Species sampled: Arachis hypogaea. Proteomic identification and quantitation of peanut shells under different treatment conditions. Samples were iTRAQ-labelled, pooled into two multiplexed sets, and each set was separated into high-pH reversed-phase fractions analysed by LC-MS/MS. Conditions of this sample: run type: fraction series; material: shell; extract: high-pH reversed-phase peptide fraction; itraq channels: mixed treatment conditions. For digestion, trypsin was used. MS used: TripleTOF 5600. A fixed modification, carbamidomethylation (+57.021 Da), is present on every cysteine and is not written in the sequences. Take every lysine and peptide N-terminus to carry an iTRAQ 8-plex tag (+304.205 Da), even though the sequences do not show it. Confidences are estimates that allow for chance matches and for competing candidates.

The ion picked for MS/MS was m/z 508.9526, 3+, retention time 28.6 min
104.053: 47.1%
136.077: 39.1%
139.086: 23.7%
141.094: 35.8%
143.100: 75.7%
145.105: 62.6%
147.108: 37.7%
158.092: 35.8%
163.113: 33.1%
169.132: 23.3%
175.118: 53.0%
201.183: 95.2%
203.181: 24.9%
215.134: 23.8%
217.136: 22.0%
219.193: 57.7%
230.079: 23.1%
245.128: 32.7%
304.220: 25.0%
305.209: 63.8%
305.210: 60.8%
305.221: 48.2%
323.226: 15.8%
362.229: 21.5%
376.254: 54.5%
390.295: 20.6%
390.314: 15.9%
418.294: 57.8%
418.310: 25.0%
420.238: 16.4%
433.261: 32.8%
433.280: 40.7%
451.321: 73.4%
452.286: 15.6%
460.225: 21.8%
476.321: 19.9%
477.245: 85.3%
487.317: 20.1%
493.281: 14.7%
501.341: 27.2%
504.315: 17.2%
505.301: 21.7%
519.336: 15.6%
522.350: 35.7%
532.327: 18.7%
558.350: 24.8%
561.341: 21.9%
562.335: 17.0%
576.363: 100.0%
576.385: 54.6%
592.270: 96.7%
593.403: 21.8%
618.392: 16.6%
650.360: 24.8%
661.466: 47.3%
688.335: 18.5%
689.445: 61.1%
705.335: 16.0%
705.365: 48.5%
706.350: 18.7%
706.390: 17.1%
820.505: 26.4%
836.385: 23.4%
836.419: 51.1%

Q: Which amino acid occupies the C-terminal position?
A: The residue is arginine (R).

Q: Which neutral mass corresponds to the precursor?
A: A neutral mass of 1523.836 Da follows from (m/z − 1.00728) × 3.

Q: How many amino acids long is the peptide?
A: A total of 11 residues.

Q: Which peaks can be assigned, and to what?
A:
- y1 +R, 175.118
- y4 +NTS, 477.245
- y5 +D, 592.270
- y6 +L, 705.365
- y7 +M, 836.385
- b1 +L, 418.294
- b2 +T, 519.336
- b3 +G, 576.363
- b4 +L, 689.445
- b5 +M, 820.505
- y1-17, 158.092
- y2-17, 245.128
- y6-17, 688.335
- b2-18, 501.341
- b3-18, 558.350
- a1, 390.295
- immonium M, 104.053
- cleaved tag, 305.210

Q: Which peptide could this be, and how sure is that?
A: LTGLMLDNTSR
Estimated confidence: 99%
Other contenders: n/a

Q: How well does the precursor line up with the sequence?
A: Theoretical m/z = 508.9501, thus error = +4.9 ppm.

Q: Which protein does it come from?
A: Enoyl reductase (ER) domain-containing protein (Ahy_B03g067565, A0A445A786), residues 238 to 248.

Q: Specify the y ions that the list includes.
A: y1, y4, y5, y6 and y7.

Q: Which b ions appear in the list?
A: b1, b2, b3, b4 and b5.